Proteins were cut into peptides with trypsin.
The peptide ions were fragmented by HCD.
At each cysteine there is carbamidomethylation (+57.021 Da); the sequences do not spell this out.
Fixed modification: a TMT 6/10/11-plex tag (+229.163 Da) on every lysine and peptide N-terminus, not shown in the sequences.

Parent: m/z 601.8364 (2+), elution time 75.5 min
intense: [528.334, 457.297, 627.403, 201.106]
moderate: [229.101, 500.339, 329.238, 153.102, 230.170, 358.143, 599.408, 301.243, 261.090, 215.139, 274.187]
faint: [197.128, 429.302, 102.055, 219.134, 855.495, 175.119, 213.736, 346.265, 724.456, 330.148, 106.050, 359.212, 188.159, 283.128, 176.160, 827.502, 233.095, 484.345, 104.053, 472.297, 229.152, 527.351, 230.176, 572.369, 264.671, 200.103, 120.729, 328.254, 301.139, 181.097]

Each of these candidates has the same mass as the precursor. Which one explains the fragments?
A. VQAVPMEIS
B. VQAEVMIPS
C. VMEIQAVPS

Answer: A (VQAVPMEIS). The b and y ions that match come to 8 for A, 4 for B and 2 for C.

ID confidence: 0.99
Explained peaks: y1 at 106.050; y2 at 219.134; b1 at 329.238; b2 at 457.297; b3 at 528.334; b4 at 627.403; b5 at 724.456; b6 at 855.495; a1 at 301.243; a2 at 429.302; a3 at 500.339; a4 at 599.408; a6 at 827.502; internal VP at 197.128; internal QA at 200.103; internal PM-CO at 201.106; internal PM at 229.101; internal ME-CO at 233.095; internal ME at 261.090; internal PME at 358.143; immonium E at 102.055; immonium M at 104.053; cleaved tag at 230.170